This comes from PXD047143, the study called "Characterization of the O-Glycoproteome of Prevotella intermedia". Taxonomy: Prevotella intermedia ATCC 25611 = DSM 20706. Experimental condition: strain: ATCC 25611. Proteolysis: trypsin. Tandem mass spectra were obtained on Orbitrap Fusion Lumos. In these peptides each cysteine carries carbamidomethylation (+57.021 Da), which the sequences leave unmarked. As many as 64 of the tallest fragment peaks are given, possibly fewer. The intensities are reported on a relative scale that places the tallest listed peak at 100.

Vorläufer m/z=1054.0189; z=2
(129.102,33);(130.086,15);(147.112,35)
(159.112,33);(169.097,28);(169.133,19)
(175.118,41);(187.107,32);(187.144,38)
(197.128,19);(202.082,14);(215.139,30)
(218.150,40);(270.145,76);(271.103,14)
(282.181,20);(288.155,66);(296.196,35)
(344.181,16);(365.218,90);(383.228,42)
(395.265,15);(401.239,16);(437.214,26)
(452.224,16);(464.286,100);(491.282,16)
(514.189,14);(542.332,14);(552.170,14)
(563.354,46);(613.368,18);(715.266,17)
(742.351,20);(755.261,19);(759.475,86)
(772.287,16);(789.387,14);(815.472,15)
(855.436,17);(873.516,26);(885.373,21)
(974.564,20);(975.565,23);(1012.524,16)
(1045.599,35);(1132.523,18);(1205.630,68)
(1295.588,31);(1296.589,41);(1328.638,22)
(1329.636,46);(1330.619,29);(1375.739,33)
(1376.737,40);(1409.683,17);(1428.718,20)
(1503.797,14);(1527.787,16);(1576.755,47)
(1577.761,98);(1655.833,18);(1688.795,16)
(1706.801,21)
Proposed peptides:
- SNSGSGNQGICATNPVVVFAK (0.99)
Modifications: only the fixed ones
Measured neutral mass: 2106.023 Da
Order taken from the database: S1-N2, S3-N7, G9-I10, P15-V16
Fragment ions: y(4) (464.286), y(3) (365.218), y(7) (759.475), y(11) (1205.630), y(5) (563.354), y(2) (218.150), y(13) M+1 (1376.737), internal-PVV (296.196), y(1) (147.112), y(10) (1045.599), y(13) (1375.739), y(1)-H2O (129.102), y(8) (873.516), y(9) M+1 (975.565), b(10)-NH3 (885.373), y(9) (974.564), internal-PVVVFA (613.368), b(8)-NH3 (715.266), b(9)-NH3 (772.287), internal-PVVV (395.265), y(1)-NH3 (130.086), b(3)-H2O (271.103), internal-PVVVF (542.332), b(2) (202.082), y(14) (1503.797)